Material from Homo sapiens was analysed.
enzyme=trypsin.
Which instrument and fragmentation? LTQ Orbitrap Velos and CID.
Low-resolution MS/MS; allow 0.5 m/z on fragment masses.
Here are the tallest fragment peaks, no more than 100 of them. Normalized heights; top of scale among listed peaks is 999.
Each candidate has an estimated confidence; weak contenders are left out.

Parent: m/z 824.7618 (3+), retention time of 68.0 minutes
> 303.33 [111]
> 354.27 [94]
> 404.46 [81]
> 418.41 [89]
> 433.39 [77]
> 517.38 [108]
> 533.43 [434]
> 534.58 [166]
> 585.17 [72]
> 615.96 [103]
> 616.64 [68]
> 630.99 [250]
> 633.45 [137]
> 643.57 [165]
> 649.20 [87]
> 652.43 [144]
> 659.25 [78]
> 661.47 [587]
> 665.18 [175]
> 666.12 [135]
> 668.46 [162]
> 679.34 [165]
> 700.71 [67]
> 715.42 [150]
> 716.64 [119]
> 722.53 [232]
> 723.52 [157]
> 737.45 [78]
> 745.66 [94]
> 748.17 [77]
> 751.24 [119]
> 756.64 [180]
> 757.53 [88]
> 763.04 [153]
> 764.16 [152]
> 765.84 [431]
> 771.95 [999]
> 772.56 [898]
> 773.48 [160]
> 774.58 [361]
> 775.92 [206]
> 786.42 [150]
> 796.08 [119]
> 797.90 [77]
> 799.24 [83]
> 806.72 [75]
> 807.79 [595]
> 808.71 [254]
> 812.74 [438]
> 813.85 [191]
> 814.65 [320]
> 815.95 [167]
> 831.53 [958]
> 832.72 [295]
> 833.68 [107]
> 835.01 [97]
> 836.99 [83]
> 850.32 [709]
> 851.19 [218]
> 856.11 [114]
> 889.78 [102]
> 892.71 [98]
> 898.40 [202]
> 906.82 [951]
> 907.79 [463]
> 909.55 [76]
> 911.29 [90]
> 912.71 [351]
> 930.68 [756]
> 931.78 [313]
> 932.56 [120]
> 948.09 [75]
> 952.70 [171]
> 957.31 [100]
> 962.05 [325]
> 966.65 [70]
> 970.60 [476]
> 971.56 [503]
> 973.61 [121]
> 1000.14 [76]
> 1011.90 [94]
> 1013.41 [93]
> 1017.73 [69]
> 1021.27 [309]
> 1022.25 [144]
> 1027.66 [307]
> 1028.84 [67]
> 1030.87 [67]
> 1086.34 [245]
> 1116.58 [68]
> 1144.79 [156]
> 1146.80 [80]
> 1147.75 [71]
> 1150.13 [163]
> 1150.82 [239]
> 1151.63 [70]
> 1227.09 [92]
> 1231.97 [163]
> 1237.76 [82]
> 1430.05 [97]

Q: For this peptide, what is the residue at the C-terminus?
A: R, arginine.

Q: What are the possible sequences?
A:
#1 FRLPPPSSDFLADVVGLQTEQR | very high

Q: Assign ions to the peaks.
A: 303.33 is y2; 533.43 is y4; 661.47 is y5; 774.58 is y6; 831.53 is y7; 930.68 is y8; 796.08 is y14^2; 722.53 is b13^2; 771.95 is b14^2; 850.32 is b16^2; 906.82 is b17^2; 970.60 is b18^2; 1021.27 is b19^2; 763.04 is b14-H2O^2; 812.74 is b15-H2O^2; 665.18 is y12^2 or b12^2; 1144.79 is y10 or b10; 534.58 is y4 iso1; 832.72 is y7 iso1